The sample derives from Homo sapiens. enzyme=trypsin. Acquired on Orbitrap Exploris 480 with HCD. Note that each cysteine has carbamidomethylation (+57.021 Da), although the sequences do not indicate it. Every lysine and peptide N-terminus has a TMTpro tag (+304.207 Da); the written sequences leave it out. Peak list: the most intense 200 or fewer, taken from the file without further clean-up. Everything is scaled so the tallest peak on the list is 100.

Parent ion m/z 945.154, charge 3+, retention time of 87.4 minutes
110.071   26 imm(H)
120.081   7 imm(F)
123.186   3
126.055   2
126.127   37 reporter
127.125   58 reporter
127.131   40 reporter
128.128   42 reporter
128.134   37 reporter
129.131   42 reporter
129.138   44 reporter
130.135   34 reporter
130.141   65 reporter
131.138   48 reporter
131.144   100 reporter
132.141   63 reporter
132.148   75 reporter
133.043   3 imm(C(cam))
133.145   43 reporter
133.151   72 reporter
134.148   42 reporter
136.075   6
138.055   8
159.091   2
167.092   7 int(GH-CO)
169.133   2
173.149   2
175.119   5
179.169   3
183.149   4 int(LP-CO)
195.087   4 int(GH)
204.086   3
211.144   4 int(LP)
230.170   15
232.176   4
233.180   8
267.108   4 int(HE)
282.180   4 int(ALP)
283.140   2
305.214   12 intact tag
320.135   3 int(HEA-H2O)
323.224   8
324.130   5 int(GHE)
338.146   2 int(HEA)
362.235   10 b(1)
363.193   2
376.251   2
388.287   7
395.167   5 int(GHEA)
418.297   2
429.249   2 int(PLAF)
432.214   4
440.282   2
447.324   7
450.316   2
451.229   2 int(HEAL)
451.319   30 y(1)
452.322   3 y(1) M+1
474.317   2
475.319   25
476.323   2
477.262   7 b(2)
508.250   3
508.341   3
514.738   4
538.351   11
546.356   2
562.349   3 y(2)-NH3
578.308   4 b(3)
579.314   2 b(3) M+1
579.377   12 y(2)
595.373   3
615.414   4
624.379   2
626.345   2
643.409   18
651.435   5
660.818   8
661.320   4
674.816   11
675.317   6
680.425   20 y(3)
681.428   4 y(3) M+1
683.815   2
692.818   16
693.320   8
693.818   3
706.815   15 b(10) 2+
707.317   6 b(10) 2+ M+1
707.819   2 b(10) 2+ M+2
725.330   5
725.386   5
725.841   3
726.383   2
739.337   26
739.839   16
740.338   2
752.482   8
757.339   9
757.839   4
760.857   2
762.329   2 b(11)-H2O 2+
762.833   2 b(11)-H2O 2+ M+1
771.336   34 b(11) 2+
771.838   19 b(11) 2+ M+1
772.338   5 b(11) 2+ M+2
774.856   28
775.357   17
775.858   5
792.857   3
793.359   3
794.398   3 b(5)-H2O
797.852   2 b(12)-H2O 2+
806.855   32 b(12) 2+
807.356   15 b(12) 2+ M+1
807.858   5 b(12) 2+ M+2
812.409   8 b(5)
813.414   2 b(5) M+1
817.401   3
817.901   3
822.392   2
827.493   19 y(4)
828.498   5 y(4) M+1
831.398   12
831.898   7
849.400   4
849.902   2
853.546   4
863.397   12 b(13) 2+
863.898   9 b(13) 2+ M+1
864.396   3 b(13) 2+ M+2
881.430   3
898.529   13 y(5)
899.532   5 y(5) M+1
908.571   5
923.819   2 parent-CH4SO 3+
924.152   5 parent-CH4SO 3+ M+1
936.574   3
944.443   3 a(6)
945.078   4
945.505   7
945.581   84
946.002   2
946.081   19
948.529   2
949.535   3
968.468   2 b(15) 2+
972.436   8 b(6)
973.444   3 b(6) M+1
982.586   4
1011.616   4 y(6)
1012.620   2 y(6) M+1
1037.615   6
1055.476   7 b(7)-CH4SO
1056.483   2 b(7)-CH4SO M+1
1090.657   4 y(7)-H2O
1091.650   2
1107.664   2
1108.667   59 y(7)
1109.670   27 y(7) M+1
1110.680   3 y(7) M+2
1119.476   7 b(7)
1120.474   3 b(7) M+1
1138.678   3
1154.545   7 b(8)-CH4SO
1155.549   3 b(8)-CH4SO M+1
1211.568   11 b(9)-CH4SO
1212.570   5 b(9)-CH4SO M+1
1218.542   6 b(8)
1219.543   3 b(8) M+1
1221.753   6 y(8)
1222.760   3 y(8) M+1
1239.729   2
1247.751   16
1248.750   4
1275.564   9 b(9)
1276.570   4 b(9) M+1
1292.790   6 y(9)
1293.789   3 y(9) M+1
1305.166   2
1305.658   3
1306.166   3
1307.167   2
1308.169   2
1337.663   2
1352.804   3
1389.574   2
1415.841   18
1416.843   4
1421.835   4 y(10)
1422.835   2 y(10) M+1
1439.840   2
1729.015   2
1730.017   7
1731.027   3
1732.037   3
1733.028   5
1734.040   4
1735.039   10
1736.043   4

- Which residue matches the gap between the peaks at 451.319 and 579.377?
  The gap is 128.058, which matches glutamine (Q), residue mass 128.059.

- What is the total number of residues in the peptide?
  20 residues long.

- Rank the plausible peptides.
  - GDTFSCM[Oxidation]VGHEALPLAFTQK, probability 99%